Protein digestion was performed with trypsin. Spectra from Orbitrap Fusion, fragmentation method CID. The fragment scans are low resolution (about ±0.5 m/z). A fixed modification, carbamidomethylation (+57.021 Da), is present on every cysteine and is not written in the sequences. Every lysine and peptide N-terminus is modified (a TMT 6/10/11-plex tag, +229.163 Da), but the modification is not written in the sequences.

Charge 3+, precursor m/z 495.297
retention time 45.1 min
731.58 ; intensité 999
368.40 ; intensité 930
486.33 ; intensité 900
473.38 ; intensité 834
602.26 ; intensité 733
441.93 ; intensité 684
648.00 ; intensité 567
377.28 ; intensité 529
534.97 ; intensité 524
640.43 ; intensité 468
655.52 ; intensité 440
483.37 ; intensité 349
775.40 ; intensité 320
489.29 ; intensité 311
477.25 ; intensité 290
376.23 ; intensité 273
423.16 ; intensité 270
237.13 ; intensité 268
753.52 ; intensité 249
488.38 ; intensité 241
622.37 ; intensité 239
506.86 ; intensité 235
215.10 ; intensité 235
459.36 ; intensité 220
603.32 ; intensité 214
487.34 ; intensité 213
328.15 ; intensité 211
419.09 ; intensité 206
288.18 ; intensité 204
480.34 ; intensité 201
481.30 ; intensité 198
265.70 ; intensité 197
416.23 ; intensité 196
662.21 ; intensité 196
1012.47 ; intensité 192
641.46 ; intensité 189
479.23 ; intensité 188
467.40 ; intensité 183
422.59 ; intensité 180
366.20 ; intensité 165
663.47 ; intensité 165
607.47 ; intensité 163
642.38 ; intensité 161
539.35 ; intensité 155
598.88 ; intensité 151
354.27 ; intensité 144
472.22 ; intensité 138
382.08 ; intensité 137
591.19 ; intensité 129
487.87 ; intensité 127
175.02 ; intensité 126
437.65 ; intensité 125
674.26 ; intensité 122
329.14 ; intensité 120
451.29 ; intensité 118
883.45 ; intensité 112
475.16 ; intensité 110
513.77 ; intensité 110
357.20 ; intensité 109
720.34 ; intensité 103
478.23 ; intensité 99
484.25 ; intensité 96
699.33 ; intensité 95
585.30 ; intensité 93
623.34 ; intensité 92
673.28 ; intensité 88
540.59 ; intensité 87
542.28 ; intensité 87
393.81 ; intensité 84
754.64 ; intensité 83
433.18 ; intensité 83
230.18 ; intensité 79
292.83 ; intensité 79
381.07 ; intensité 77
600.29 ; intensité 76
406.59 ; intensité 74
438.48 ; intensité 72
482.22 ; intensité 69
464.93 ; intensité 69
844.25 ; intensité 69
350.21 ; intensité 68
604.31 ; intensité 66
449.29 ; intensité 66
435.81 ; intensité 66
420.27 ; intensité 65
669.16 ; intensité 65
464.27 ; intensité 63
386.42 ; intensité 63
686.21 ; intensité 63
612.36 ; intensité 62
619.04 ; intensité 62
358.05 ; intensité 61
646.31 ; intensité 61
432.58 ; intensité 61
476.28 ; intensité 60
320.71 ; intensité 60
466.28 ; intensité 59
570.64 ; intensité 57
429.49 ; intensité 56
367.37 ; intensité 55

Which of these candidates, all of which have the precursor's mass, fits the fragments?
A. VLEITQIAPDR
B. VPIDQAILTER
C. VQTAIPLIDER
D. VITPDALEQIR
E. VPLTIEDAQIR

Option E, VPLTIEDAQIR. Per candidate, the matched b and y ions number 5 for A, 5 for B, 4 for C, 8 for D and 14 for E.

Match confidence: firm
Labelled peaks: y6 731.58 | b5-18^2 368.40 | y8^2 473.38 | y5 602.26 | b6^2 441.93 | b5^2 377.28 | b8^2 534.97 | b4 640.43 | b10^2 655.52 | p-18^3 489.29 | b5 753.52 | b4-18 622.37 | y5 iso1 603.32 | y2 288.18 | y3 416.23 | b4 iso1 641.46 | y6^2 366.20 | b3 539.35 | b9^2 598.88 | y1 175.02 | b4-18 iso1 623.34 | b5 iso1 754.64